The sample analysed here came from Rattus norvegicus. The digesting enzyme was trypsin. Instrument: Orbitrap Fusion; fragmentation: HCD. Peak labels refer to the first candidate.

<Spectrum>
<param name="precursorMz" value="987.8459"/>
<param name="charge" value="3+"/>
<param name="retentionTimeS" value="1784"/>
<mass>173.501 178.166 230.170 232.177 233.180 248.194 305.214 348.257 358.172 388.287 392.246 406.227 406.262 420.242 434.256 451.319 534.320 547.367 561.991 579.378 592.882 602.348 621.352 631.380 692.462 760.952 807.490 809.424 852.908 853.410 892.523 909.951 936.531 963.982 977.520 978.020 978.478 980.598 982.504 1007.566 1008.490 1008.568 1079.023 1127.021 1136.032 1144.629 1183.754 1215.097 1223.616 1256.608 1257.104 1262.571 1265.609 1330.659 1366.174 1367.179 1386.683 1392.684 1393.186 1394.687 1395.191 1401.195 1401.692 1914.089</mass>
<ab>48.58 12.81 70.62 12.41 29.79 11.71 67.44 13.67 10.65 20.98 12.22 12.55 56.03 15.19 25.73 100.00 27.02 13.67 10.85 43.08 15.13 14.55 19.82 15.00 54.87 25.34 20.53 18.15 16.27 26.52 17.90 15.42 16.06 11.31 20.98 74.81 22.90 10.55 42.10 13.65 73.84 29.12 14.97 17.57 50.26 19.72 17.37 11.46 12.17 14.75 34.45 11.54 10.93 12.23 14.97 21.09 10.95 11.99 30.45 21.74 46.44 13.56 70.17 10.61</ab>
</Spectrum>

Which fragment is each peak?
- y1, 451.319
- y2, 579.378
- y3, 692.462
- y4, 807.490
- y5, 936.531
- y6, 1007.566
- y7, 1144.629
- y14++, 977.520
- b1, 406.262
- b2, 534.320
- b3, 621.352
- b7, 1008.490
- b13++, 852.908
- b18-NH3++, 1127.021
- tag ion, 305.214
- b13++ isotope, 853.410

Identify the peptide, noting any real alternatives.
(tmtpro)-TQSSGQDGRPQEELHAEDLQK(tmtpro) (0.99)